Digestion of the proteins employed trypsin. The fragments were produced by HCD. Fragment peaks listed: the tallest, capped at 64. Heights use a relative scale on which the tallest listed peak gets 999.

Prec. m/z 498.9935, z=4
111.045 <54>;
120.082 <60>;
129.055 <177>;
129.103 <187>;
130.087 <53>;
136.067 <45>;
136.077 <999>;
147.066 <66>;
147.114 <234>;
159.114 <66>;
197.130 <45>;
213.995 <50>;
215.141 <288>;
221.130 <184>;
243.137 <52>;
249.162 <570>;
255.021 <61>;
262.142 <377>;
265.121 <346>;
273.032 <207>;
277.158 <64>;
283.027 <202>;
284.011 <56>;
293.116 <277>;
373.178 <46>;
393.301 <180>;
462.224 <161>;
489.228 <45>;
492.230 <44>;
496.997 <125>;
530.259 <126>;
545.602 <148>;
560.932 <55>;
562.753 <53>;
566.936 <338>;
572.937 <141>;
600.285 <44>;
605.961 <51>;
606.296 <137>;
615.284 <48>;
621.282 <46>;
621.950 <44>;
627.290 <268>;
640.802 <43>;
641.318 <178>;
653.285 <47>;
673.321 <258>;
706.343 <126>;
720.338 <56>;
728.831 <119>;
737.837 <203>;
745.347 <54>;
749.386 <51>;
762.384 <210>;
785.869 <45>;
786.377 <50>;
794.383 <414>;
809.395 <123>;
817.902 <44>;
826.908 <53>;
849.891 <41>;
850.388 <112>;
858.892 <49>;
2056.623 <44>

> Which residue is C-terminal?
Lysine (K)

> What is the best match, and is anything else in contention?
LYELESHRDQM[Oxidation]IAEDK
Confidence: 0.99

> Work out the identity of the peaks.
129.103 (y1-H2O), 130.087 (y1-NH3), 136.077 (Y immonium), 147.114 (y1), 215.141 (int EL-CO), 243.137 (int EL), 249.162 (a2), 262.142 (y2), 265.121 (int YE-CO), 277.158 (b2), 293.116 (int YE), 373.178 (y3-H2O), 462.224 (y4), 492.230 (y12^3), 572.937 (y14^3), 621.282 (y10-NH3^2), 627.290 (y15^3), 641.318 (y11-CH4SO^2), 673.321 (y11^2), 728.831 (y12-H2O^2), 737.837 (y12^2), 762.384 (y13-CH4SO^2), 785.869 (y13-NH3^2), 786.377 (y13-NH3^2 iso1), 794.383 (y13^2), 826.908 (y14-CH4SO^2), 849.891 (y14-H2O^2), 858.892 (y14^2)

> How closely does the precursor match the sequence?
Error in ppm: +9.5 (calculated m/z 498.9887).

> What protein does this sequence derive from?
Intraflagellar transport protein 74 homolog (IFT74, Q96LB3), residues 281 to 296.